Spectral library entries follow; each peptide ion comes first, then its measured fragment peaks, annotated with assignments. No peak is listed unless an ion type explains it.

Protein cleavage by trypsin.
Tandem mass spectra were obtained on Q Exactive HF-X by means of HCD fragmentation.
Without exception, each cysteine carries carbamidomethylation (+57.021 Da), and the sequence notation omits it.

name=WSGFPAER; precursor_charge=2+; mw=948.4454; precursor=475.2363
120.083 54 <imm. F>
159.094 100 <imm. W>
175.124 24 <y1>
228.116 8 <y4-17^2+>
236.633 21 <y4^2+>
246.127 11 <a2>
274.122 12 <b2>
313.134 11 <b3-18>
331.145 15 <b3>
375.203 11 <y3>
455.231 14 <y4-17>
472.258 89 <y4>
619.327 16 <y5>
676.351 67 <y6>
763.384 76 <y7>
$$$$
Estimated probability: 99%

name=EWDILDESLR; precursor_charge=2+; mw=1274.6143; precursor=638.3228
175.122 14 <y1>
288.138 27 <a2>
298.123 38 <b2-18>
375.240 14 <y3>
413.151 45 <b3-18>
431.161 14 <b3>
504.284 35 <y4>
619.313 66 <y5>
732.398 100 <y6>
845.484 24 <y7>
960.512 57 <y8>
$$$$
Estimated probability: 99%

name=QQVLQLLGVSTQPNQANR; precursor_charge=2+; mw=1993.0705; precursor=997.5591
175.121 8 <y1>
239.117 7 <b2-18>
240.101 12 <b2-17>
242.153 10 <LQ internal>
257.128 24 <b2>
338.186 14 <b3-18>
339.171 36 <b3-17>
341.225 11 <QVL internal>
356.198 25 <b3>
360.204 8 <y3>
451.273 10 <b4-18>
452.258 29 <b4-17>
469.285 16 <b4>
579.334 9 <b5-18>
580.318 24 <b5-17>
597.344 11 <b5>
692.421 6 <b6-18>
693.403 34 <b6-17>
699.363 63 <y6>
710.431 14 <b6>
823.517 10 <b7>
827.424 11 <y7>
863.515 6 <b8-17>
928.474 18 <y8>
988.552 36 <parent-18^2+>
1015.506 72 <y9>
1114.579 20 <y10>
1171.597 100 <y11>
1284.682 47 <y12>
1397.771 26 <y13>
1525.834 17 <y14>
1638.913 13 <y15>
$$$$
Estimated probability: 99%